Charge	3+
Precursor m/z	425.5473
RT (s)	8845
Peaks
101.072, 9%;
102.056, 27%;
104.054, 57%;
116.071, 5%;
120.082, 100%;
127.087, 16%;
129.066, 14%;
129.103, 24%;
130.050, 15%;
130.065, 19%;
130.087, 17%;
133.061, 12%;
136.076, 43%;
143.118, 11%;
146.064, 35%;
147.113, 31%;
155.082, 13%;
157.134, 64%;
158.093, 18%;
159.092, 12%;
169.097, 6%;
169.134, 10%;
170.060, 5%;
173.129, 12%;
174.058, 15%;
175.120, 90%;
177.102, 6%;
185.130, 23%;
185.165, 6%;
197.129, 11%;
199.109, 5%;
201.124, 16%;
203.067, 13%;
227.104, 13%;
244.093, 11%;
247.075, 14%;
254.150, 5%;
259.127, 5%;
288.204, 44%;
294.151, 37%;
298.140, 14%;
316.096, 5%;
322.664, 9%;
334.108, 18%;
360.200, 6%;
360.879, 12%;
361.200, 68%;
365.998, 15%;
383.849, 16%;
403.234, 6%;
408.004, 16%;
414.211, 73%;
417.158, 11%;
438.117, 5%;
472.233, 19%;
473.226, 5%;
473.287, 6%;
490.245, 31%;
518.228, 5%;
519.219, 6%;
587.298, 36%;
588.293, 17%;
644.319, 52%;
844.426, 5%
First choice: ALMDSLGPEWR, probability 0.99
Modified residues: none
Theoretical neutral mass: 1273.6125 Da
Mass error: +5.9 ppm
Share of listed intensity explained: 56%
Protein match: Mitochondrial import receptor subunit TOM34 (TOMM34, Q15785)
Annotated peaks: 175.120 [y1 +R] | 361.200 [y2 +W] | 490.245 [y3 +E] | 587.298 [y4 +P] | 294.151 [y4 2+] | 644.319 [y5 +G] | 322.664 [y5 2+] | 844.426 [y7 +SL] | 185.130 [b2 +AL] | 518.228 [b5 +MDS] | 158.093 [y1-NH3] | 472.233 [y3-H2O] | 414.211 [y7-NH3 2+] | 157.134 [a2] | 127.087 [GP-CO internal] | 155.082 [GP internal] | 173.129 [SL-CO internal] | 199.109 [PE-CO internal] | 201.124 [SL internal] | 203.067 [DS internal] | 227.104 [PE internal] | 247.075 [MD internal] | 316.096 [MDS-H2O internal] | 334.108 [MDS internal] | 102.056 [E immonium] | 104.054 [M immonium] | 159.092 [W immonium]

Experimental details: Sample origin: Homo sapiens. Sample details: material: colorectal tissue, microdissected cells (FFPE); clinical group: cancer. Proteins were subjected to digestion with trypsin. Peptide fragmentation: HCD.